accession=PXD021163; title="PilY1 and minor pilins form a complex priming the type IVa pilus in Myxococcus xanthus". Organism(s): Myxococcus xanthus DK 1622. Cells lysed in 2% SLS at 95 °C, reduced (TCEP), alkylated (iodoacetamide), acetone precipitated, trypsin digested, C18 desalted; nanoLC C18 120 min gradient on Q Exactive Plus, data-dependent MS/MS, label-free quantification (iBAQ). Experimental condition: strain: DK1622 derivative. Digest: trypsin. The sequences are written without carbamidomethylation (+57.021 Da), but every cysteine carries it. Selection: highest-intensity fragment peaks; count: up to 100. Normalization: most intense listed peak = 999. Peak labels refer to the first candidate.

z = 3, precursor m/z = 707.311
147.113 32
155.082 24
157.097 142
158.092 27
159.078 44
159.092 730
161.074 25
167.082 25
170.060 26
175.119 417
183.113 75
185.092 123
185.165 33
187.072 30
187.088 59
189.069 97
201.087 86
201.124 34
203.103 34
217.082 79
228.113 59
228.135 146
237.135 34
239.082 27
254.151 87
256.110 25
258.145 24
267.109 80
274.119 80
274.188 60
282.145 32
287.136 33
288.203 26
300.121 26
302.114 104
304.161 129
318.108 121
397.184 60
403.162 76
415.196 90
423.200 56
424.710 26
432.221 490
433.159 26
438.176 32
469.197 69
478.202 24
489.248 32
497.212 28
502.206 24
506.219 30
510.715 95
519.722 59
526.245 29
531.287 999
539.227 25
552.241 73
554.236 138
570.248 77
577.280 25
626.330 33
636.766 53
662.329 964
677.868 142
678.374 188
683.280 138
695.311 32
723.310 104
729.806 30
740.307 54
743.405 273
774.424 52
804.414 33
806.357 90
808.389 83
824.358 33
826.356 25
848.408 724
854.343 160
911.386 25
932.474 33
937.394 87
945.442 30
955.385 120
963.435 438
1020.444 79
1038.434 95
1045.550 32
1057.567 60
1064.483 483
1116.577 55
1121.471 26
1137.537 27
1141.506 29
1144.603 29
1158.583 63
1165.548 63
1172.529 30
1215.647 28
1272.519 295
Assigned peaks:
y1	175.12
y2	304.16
y3	432.22
y4	531.29
y5	662.33
y6	848.41
y6++	424.71
y7	963.44
y8	1064.48
y9	1165.55
b2	189.07
b3	318.11
b5	554.24
b6	683.28
b7	740.31
b8	854.34
b9	955.39
b9++	478.20
b12	1272.52
b12++	636.77
b13++	729.81
y1-NH3	158.09
y2-NH3	287.14
y3-NH3	415.20
b9-H2O	937.39
b9-H2O++	469.20
b10-H2O	1038.43
b10-H2O++	519.72
b11-H2O++	570.25
a2	161.07
a5	526.25
a8	826.36
int. GE-CO	159.08
int. TT-H2O	185.09
int. GE	187.07
int. TT	203.10
int. TD	217.08
int. VQ	228.14
int. VH	237.14
int. HE	267.11
int. DW-CO	274.12
int. DW	302.11
int. TDW	403.16
int. GEVH	423.20
int. HEGN	438.18
Imm-W	159.09
Best match: MGEVHEGNTTTDWMVQER
Match probability: 99%
Chemical formula: C87H134N26O32S2
Theoretical neutral mass: 2118.9099 Da
Share of listed intensity explained: 74%
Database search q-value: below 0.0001
Protein match: Elongation factor G 2 (fusA2, Q1D777)
Position in protein: 40-57
Taxon: Myxococcus xanthus